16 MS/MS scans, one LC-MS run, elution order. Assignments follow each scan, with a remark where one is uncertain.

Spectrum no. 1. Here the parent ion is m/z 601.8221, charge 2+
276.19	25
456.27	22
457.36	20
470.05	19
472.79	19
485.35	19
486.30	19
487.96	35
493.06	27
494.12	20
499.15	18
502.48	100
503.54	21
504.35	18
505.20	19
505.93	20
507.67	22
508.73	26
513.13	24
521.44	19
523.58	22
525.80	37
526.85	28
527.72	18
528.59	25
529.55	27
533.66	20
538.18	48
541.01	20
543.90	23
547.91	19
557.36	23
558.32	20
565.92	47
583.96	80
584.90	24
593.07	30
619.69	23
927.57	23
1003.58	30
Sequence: none found

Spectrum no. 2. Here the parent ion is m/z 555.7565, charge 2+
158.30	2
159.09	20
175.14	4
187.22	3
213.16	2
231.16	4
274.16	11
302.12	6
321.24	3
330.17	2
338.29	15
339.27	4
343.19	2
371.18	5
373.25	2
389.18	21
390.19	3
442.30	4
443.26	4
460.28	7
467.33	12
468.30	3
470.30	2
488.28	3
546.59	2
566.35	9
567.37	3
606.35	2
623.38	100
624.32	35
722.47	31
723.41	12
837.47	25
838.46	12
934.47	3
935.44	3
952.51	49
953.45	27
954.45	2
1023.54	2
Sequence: SADDVGVEYR (99%)
Chemical formula: C46H71N13O19; Calculated monoisotopic mass: 1109.4989 Da; Mass error: -0.4 ppm; Cleavages seen: 9 of 9; Cleavage: one end was not made by the enzyme
Peak annotations:
158.30	2	?
159.09	20	b2
175.14	4	y1
187.22	3	?
213.16	2	?
231.16	4	?
274.16	11	b3
302.12	6	?
321.24	3	y2-NH3
330.17	2	?
338.29	15	y2
339.27	4	?
343.19	2	?
371.18	5	b4-H2O
373.25	2	?
389.18	21	b4
390.19	3	b4 isotope
442.30	4	?
443.26	4	?
460.28	7	a5
467.33	12	y3
468.30	3	y3 isotope
470.30	2	b5-H2O
488.28	3	b5
546.59	2	?
566.35	9	y4
567.37	3	y4 isotope
606.35	2	y5-NH3
623.38	100	y5
624.32	35	y5 isotope
722.47	31	y6
723.41	12	y6 isotope
837.47	25	y7
838.46	12	y7 isotope
934.47	3	y8-H2O
935.44	3	y8-NH3
952.51	49	y8
953.45	27	y8 isotope
954.45	2	?
1023.54	2	y9

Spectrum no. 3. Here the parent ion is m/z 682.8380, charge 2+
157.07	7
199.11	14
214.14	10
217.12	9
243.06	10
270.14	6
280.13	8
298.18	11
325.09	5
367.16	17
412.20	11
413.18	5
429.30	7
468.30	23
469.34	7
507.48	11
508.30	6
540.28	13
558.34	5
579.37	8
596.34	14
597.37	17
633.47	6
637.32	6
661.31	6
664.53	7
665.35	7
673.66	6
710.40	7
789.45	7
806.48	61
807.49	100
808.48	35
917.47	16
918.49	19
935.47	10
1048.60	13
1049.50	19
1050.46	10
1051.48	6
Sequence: ESVNQPIQ(+0.98)TGYK (98%)
Chemical formula: C59H93N15O22; Calculated monoisotopic mass: 1363.6620 Da; Mass error: -0.4 ppm; Cleavages seen: 8 of 11
Peak annotations:
157.07	7	?
199.11	14	b2-H2O
214.14	10	?
217.12	9	b2
243.06	10	?
270.14	6	?
280.13	8	?
298.18	11	b3-H2O
325.09	5	?
367.16	17	y3
412.20	11	b4-H2O
413.18	5	?
429.30	7	?
468.30	23	y4
469.34	7	y4 isotope
507.48	11	?
508.30	6	?
540.28	13	b5-H2O
558.34	5	b5
579.37	8	y5-H2O
596.34	14	?
597.37	17	y5
633.47	6	?
637.32	6	b6-H2O
661.31	6	?
664.53	7	?
665.35	7	?
673.66	6	?
710.40	7	y6
789.45	7	y7-H2O
806.48	61	?
807.49	100	y7
808.48	35	y7 isotope
917.47	16	y8-H2O
918.49	19	y8-NH3
935.47	10	y8
1048.60	13	?
1049.50	19	y9
1050.46	10	y9 isotope
1051.48	6	?

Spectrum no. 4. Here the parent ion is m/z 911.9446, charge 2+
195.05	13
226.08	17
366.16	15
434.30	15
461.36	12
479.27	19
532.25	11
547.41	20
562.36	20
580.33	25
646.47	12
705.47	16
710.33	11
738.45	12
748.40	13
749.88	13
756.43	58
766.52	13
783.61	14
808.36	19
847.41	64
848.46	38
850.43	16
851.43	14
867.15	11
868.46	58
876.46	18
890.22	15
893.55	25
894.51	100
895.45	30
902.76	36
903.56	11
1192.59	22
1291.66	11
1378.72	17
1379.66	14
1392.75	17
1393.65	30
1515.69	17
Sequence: GHLHSVSGDVEAPFSQR (90%)
Chemical formula: C78H119N25O26; Calculated monoisotopic mass: 1821.8758 Da; Mass error: -0.6 ppm; Cleavages seen: 7 of 16
Peak annotations:
195.05	13	b2
226.08	17	?
366.16	15	?
434.30	15	?
461.36	12	?
479.27	19	?
532.25	11	b5
547.41	20	?
562.36	20	?
580.33	25	?
646.47	12	y12++
705.47	16	y6
710.33	11	?
738.45	12	?
748.40	13	?
749.88	13	?
756.43	58	?
766.52	13	?
783.61	14	?
808.36	19	?
847.41	64	?
848.46	38	?
850.43	16	?
851.43	14	?
867.15	11	?
868.46	58	?
876.46	18	?
890.22	15	b9
893.55	25	?
894.51	100	?
895.45	30	?
902.76	36	precursor-H2O++
903.56	11	?
1192.59	22	y11
1291.66	11	y12
1378.72	17	y13
1379.66	14	y13 isotope
1392.75	17	?
1393.65	30	?
1515.69	17	y14

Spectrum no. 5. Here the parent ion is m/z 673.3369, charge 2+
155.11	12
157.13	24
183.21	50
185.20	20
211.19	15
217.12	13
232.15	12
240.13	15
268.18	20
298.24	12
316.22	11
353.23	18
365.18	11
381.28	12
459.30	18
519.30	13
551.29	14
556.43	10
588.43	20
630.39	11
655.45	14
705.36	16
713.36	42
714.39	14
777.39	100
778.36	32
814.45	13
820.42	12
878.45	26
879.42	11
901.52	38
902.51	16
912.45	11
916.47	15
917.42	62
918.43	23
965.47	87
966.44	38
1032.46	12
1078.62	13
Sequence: IGPISTPEADM(+15.99)AK (99%)
Chemical formula: C57H96N14O21S; Calculated monoisotopic mass: 1344.6595 Da; Mass error: -0.2 ppm; Cleavages seen: 7 of 12; Cleavage: one end was not made by the enzyme
Peak annotations:
155.11	12	?
157.13	24	?
183.21	50	?
185.20	20	?
211.19	15	?
217.12	13	?
232.15	12	?
240.13	15	a3
268.18	20	b3
298.24	12	?
316.22	11	?
353.23	18	a4
365.18	11	y3
381.28	12	b4
459.30	18	?
519.30	13	?
551.29	14	y5
556.43	10	?
588.43	20	y11++
630.39	11	?
655.45	14	?
705.36	16	?
713.36	42	?
714.39	14	?
777.39	100	y7
778.36	32	y7 isotope
814.45	13	?
820.42	12	?
878.45	26	y8
879.42	11	y8 isotope
901.52	38	?
902.51	16	?
912.45	11	?
916.47	15	?
917.42	62	?
918.43	23	?
965.47	87	y9
966.44	38	y9 isotope
1032.46	12	?
1078.62	13	y10

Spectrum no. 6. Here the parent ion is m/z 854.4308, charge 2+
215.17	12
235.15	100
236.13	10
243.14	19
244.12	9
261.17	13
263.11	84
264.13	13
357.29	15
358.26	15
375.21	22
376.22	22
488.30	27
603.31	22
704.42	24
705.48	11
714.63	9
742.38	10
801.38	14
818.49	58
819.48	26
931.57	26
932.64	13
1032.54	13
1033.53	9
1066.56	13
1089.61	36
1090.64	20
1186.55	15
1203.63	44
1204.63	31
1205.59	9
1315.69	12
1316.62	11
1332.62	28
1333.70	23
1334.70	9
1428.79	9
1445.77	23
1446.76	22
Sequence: YVLENGTINTN(+0.98)LNNK (95%)
Chemical formula: C73H118N20O27; Calculated monoisotopic mass: 1706.8475 Da; Mass error: -0.3 ppm; Cleavages seen: 12 of 14
Peak annotations:
215.17	12	?
235.15	100	a2
236.13	10	?
243.14	19	y2-H2O
244.12	9	?
261.17	13	y2
263.11	84	b2
264.13	13	?
357.29	15	y3-H2O
358.26	15	?
375.21	22	y3
376.22	22	b3
488.30	27	y4
603.31	22	y5
704.42	24	y6
705.48	11	y6 isotope
714.63	9	y13-H2O++
742.38	10	?
801.38	14	y7-NH3
818.49	58	y7
819.48	26	y7 isotope
931.57	26	y8
932.64	13	y8 isotope
1032.54	13	y9
1033.53	9	y9 isotope
1066.56	13	?
1089.61	36	y10
1090.64	20	y10 isotope
1186.55	15	y11-NH3
1203.63	44	y11
1204.63	31	y11 isotope
1205.59	9	?
1315.69	12	b12-H2O
1316.62	11	?
1332.62	28	y12
1333.70	23	b12
1334.70	9	b12 isotope
1428.79	9	y13-NH3
1445.77	23	y13
1446.76	22	y13 isotope

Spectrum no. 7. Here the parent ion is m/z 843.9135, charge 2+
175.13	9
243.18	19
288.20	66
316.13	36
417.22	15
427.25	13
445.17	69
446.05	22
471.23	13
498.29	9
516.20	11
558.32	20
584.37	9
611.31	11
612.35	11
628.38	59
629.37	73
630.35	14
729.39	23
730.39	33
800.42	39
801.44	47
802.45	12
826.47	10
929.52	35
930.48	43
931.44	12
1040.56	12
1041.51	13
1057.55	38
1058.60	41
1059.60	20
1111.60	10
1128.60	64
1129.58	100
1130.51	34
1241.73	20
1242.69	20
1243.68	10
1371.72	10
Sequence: SDIEIAQ(+0.98)EATPQDIR (50%); alternatively SDIEIAQEATPQ(+0.98)DIR (35%)
Peak annotations (top candidate):
175.13	9	y1 or a2
243.18	19	?
288.20	66	y2 or a3
316.13	36	b3
417.22	15	a4
427.25	13	b4-H2O
445.17	69	b4
446.05	22	b4 isotope
471.23	13	?
498.29	9	?
516.20	11	?
558.32	20	b5
584.37	9	?
611.31	11	b6-H2O or y5-NH3
612.35	11	b6-NH3
628.38	59	y5
629.37	73	b6
630.35	14	b6 isotope
729.39	23	y6
730.39	33	?
800.42	39	y7
801.44	47	?
802.45	12	?
826.47	10	?
929.52	35	y8
930.48	43	?
931.44	12	?
1040.56	12	y9-H2O
1041.51	13	b10-H2O or y9-NH3
1057.55	38	?
1058.60	41	y9
1059.60	20	?
1111.60	10	y10-H2O
1128.60	64	?
1129.58	100	y10
1130.51	34	y10 isotope
1241.73	20	?
1242.69	20	y11
1243.68	10	y11 isotope
1371.72	10	y12

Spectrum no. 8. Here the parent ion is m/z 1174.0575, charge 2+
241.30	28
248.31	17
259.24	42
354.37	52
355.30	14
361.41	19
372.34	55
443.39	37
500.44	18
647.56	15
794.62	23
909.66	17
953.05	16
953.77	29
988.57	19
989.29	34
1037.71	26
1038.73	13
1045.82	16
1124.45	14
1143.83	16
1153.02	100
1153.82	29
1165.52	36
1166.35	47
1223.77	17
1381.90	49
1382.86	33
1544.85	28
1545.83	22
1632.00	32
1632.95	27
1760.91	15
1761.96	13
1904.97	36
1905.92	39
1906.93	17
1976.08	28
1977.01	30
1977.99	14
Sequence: (+43.01)-GGTIAGSESYGTADKDFSAQLTK (85%)
Chemical formula: C99H155N27O39; Calculated monoisotopic mass: 2346.0975 Da; Mass error: +1.2 ppm; Cleavages seen: 15 of 22
Peak annotations:
241.30	28	b3-H2O
248.31	17	y2
259.24	42	b3
354.37	52	b4-H2O
355.30	14	b4-H2O isotope
361.41	19	y3
372.34	55	b4
443.39	37	b5
500.44	18	b6
647.56	15	y6
794.62	23	y7
909.66	17	y8
953.05	16	y18++
953.77	29	?
988.57	19	y19++
989.29	34	?
1037.71	26	y9
1038.73	13	y9 isotope
1045.82	16	?
1124.45	14	y22++ or b12
1143.83	16	?
1153.02	100	?
1153.82	29	?
1165.52	36	precursor-H2O++
1166.35	47	?
1223.77	17	y11
1381.90	49	y13
1382.86	33	y13 isotope
1544.85	28	y14
1545.83	22	y14 isotope
1632.00	32	y15
1632.95	27	y15 isotope
1760.91	15	y16
1761.96	13	y16 isotope
1904.97	36	y18
1905.92	39	y18 isotope
1906.93	17	?
1976.08	28	y19
1977.01	30	y19 isotope
1977.99	14	?

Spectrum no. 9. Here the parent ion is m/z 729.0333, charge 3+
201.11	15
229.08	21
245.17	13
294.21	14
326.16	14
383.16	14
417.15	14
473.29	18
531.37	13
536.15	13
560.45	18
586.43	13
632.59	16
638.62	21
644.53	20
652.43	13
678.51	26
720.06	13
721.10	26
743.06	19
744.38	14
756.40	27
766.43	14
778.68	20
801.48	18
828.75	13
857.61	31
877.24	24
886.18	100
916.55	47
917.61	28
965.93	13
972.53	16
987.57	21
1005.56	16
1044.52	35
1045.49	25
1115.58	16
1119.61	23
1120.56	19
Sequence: GNAETVVGAAEAAGAN(+0.98)GGTIINAR (90%)
Chemical formula: C89H149N29O35; Calculated monoisotopic mass: 2184.0771 Da; Mass error: +0.4 ppm; Cleavages seen: 8 of 23
Peak annotations:
201.11	15	?
229.08	21	?
245.17	13	?
294.21	14	?
326.16	14	?
383.16	14	?
417.15	14	?
473.29	18	y4
531.37	13	?
536.15	13	?
560.45	18	?
586.43	13	y5
632.59	16	?
638.62	21	?
644.53	20	?
652.43	13	?
678.51	26	?
720.06	13	?
721.10	26	?
743.06	19	?
744.38	14	y7
756.40	27	?
766.43	14	?
778.68	20	?
801.48	18	y8
828.75	13	?
857.61	31	?
877.24	24	?
886.18	100	?
916.55	47	y9
917.61	28	y9 isotope
965.93	13	?
972.53	16	?
987.57	21	y10
1005.56	16	?
1044.52	35	y11
1045.49	25	y11 isotope
1115.58	16	y12
1119.61	23	?
1120.56	19	?

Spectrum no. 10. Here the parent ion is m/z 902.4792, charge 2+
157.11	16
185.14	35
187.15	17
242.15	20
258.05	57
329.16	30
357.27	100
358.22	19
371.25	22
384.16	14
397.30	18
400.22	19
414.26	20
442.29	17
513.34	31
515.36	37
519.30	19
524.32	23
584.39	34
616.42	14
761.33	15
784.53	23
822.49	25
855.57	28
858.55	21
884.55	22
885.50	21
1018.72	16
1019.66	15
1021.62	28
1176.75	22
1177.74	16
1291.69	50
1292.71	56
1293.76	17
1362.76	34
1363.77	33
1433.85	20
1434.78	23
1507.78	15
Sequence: LAGEAAN(+0.98)GTYASLAGVPLK (95%)
Chemical formula: C80H130N20O27; Calculated monoisotopic mass: 1802.9414 Da; Mass error: +1.3 ppm; Cleavages seen: 11 of 18
Peak annotations:
157.11	16	a2
185.14	35	b2
187.15	17	?
242.15	20	b3
258.05	57	?
329.16	30	?
357.27	100	y3
358.22	19	y3 isotope
371.25	22	b4
384.16	14	?
397.30	18	?
400.22	19	?
414.26	20	a5
442.29	17	b5
513.34	31	y5 or b6
515.36	37	?
519.30	19	?
524.32	23	?
584.39	34	y6
616.42	14	?
761.33	15	?
784.53	23	y8
822.49	25	?
855.57	28	y9
858.55	21	?
884.55	22	?
885.50	21	?
1018.72	16	y10
1019.66	15	?
1021.62	28	?
1176.75	22	y12
1177.74	16	y12 isotope
1291.69	50	y13
1292.71	56	?
1293.76	17	?
1362.76	34	y14
1363.77	33	y14 isotope
1433.85	20	y15
1434.78	23	?
1507.78	15	?

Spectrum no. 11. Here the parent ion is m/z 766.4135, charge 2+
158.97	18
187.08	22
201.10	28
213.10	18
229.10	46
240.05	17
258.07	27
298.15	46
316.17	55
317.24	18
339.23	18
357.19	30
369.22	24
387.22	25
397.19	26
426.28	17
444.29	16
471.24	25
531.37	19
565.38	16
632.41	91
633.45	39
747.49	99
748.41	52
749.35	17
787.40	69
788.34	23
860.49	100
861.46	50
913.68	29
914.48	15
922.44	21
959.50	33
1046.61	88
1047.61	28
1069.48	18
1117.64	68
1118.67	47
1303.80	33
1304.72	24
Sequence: VESVASVLN(+0.98)TGDVLK (98%)
Chemical formula: C66H114N16O25; Calculated monoisotopic mass: 1530.8141 Da; Mass error: -1.1 ppm; Cleavages seen: 9 of 14
Peak annotations:
158.97	18	?
187.08	22	?
201.10	28	a2
213.10	18	?
229.10	46	b2
240.05	17	?
258.07	27	?
298.15	46	b3-H2O
316.17	55	b3
317.24	18	?
339.23	18	?
357.19	30	?
369.22	24	?
387.22	25	a4
397.19	26	b4-H2O
426.28	17	?
444.29	16	?
471.24	25	?
531.37	19	y5
565.38	16	?
632.41	91	y6
633.45	39	y6 isotope
747.49	99	y7
748.41	52	y7 isotope
749.35	17	?
787.40	69	?
788.34	23	?
860.49	100	y8
861.46	50	y8 isotope
913.68	29	?
914.48	15	?
922.44	21	?
959.50	33	y9
1046.61	88	y10
1047.61	28	y10 isotope
1069.48	18	?
1117.64	68	y11
1118.67	47	y11 isotope
1303.80	33	y13
1304.72	24	y13 isotope

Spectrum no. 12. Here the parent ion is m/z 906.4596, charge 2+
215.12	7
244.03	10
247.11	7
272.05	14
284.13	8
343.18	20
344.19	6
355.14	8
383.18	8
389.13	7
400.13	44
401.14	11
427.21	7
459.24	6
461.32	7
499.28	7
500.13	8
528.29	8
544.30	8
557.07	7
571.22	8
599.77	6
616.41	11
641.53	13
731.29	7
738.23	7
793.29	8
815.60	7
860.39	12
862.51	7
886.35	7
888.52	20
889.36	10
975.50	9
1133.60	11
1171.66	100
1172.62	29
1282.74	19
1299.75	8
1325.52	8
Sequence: (+43.01)-IDAGLQPVDEDTVVAAR (90%)
Chemical formula: C76H126N22O29; Calculated monoisotopic mass: 1810.9061 Da; Mass error: -0.8 ppm; Cleavages seen: 10 of 16
Peak annotations:
215.12	7	?
244.03	10	a2
247.11	7	?
272.05	14	b2
284.13	8	?
343.18	20	b3
344.19	6	?
355.14	8	?
383.18	8	b4-NH3
389.13	7	?
400.13	44	b4
401.14	11	b4 isotope
427.21	7	?
459.24	6	?
461.32	7	?
499.28	7	?
500.13	8	?
528.29	8	?
544.30	8	?
557.07	7	?
571.22	8	?
599.77	6	?
616.41	11	y6
641.53	13	b6 or y12-H2O++
731.29	7	y7
738.23	7	b7
793.29	8	?
815.60	7	?
860.39	12	y8
862.51	7	?
886.35	7	?
888.52	20	?
889.36	10	?
975.50	9	y9
1133.60	11	?
1171.66	100	y11
1172.62	29	y11 isotope
1282.74	19	y12-NH3
1299.75	8	y12
1325.52	8	?

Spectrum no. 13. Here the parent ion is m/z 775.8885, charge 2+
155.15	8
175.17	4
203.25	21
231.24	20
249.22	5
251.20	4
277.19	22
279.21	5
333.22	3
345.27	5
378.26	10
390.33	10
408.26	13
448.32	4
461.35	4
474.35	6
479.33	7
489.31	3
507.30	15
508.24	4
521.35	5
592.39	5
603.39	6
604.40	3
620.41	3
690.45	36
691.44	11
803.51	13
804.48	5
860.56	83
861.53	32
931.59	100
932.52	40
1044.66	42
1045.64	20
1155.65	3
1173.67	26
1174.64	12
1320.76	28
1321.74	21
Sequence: VMFEIAGISEEVAR (90%)
Chemical formula: C68H111N17O22S; Calculated monoisotopic mass: 1549.7810 Da; Mass error: -12.0 ppm; Cleavages seen: 11 of 13
Peak annotations:
155.15	8	?
175.17	4	y1
203.25	21	a2
231.24	20	b2
249.22	5	?
251.20	4	?
277.19	22	?
279.21	5	?
333.22	3	?
345.27	5	y3
378.26	10	b3
390.33	10	?
408.26	13	?
448.32	4	?
461.35	4	?
474.35	6	y4
479.33	7	a4
489.31	3	b4-H2O
507.30	15	b4
508.24	4	b4 isotope
521.35	5	?
592.39	5	a5
603.39	6	y5
604.40	3	y5 isotope
620.41	3	b5
690.45	36	y6
691.44	11	b6
803.51	13	y7
804.48	5	y7 isotope
860.56	83	y8
861.53	32	?
931.59	100	y9
932.52	40	y9 isotope
1044.66	42	y10
1045.64	20	y10 isotope
1155.65	3	y11-H2O
1173.67	26	y11
1174.64	12	y11 isotope
1320.76	28	y12
1321.74	21	y12 isotope

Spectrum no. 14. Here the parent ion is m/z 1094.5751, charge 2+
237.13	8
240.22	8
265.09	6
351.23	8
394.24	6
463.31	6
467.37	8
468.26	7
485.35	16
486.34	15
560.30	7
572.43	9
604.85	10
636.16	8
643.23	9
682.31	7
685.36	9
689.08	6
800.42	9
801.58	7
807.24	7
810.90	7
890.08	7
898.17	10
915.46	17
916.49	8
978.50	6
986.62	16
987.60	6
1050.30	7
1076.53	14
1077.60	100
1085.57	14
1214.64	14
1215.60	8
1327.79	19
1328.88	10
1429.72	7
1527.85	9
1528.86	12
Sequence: TYEPGITVLEVAN(+0.98)DISPGLAK (98%)
Chemical formula: C98H158N22O34; Calculated monoisotopic mass: 2187.1311 Da; Mass error: +2.1 ppm; Cleavages seen: 11 of 20
Peak annotations:
237.13	8	a2
240.22	8	?
265.09	6	b2
351.23	8	?
394.24	6	b3
463.31	6	a4
467.37	8	y5-H2O
468.26	7	?
485.35	16	y5
486.34	15	?
560.30	7	?
572.43	9	y6
604.85	10	?
636.16	8	?
643.23	9	b6-H2O
682.31	7	?
685.36	9	y7
689.08	6	?
800.42	9	y8
801.58	7	?
807.24	7	?
810.90	7	?
890.08	7	?
898.17	10	y18++
915.46	17	y9
916.49	8	y9 isotope
978.50	6	?
986.62	16	y10
987.60	6	y10 isotope
1050.30	7	?
1076.53	14	?
1077.60	100	?
1085.57	14	?
1214.64	14	y12
1215.60	8	y12 isotope
1327.79	19	y13
1328.88	10	y13 isotope
1429.72	7	?
1527.85	9	y15
1528.86	12	?

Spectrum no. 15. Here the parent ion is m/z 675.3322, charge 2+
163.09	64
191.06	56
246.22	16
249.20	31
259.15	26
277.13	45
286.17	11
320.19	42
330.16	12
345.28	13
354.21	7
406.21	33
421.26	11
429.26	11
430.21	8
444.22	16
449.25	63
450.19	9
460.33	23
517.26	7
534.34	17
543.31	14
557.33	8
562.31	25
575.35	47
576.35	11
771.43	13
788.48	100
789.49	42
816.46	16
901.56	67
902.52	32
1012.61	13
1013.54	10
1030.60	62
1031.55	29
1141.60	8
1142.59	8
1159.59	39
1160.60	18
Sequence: (+43.01)-FEELNVDDVVK (90%)
Chemical formula: C59H92N14O22; Calculated monoisotopic mass: 1348.6511 Da; Mass error: -0.9 ppm; Cleavages seen: 8 of 10
Peak annotations:
163.09	64	a1
191.06	56	b1
246.22	16	y2
249.20	31	?
259.15	26	?
277.13	45	?
286.17	11	?
320.19	42	b2
330.16	12	?
345.28	13	y3
354.21	7	?
406.21	33	?
421.26	11	a3
429.26	11	?
430.21	8	?
444.22	16	?
449.25	63	b3
450.19	9	b3 isotope
460.33	23	y4
517.26	7	?
534.34	17	a4
543.31	14	?
557.33	8	y5-H2O
562.31	25	b4
575.35	47	y5
576.35	11	y5 isotope
771.43	13	y7-NH3
788.48	100	y7
789.49	42	y7 isotope
816.46	16	?
901.56	67	y8
902.52	32	y8 isotope
1012.61	13	y9-H2O
1013.54	10	?
1030.60	62	y9
1031.55	29	y9 isotope
1141.60	8	y10-H2O
1142.59	8	y10-NH3
1159.59	39	y10
1160.60	18	y10 isotope

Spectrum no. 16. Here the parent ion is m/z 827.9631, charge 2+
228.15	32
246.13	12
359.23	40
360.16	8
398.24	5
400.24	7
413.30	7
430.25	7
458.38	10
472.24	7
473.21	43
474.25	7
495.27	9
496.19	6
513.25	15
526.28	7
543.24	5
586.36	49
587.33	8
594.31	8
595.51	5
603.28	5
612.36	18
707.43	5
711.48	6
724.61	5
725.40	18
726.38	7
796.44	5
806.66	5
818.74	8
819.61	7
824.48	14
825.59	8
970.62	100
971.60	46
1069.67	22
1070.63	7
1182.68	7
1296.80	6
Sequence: (+43.01)-AIMNLVPATQDVIVK (90%)
Chemical formula: C73H127N19O22S; Calculated monoisotopic mass: 1653.9124 Da; Mass error: -0.4 ppm; Cleavages seen: 6 of 14
Peak annotations:
228.15	32	b2
246.13	12	y2
359.23	40	b3 or y3
360.16	8	?
398.24	5	?
400.24	7	?
413.30	7	?
430.25	7	?
458.38	10	y4
472.24	7	?
473.21	43	b4
474.25	7	b4 isotope
495.27	9	?
496.19	6	?
513.25	15	?
526.28	7	?
543.24	5	?
586.36	49	b5
587.33	8	b5 isotope
594.31	8	?
595.51	5	?
603.28	5	?
612.36	18	?
707.43	5	?
711.48	6	?
724.61	5	?
725.40	18	?
726.38	7	?
796.44	5	?
806.66	5	?
818.74	8	?
819.61	7	?
824.48	14	?
825.59	8	?
970.62	100	y9
971.60	46	y9 isotope
1069.67	22	y10
1070.63	7	y10 isotope
1182.68	7	y11
1296.80	6	?

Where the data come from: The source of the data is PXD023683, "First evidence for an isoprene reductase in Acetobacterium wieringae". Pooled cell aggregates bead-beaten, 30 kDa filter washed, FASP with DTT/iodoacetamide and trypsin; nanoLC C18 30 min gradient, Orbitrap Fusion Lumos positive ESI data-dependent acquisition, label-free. The proteins were cleaved with trypsin. The spectra come from Orbitrap Fusion Lumos, and fragmentation was by HCD. The fragment scans are low resolution (about ±0.5 m/z).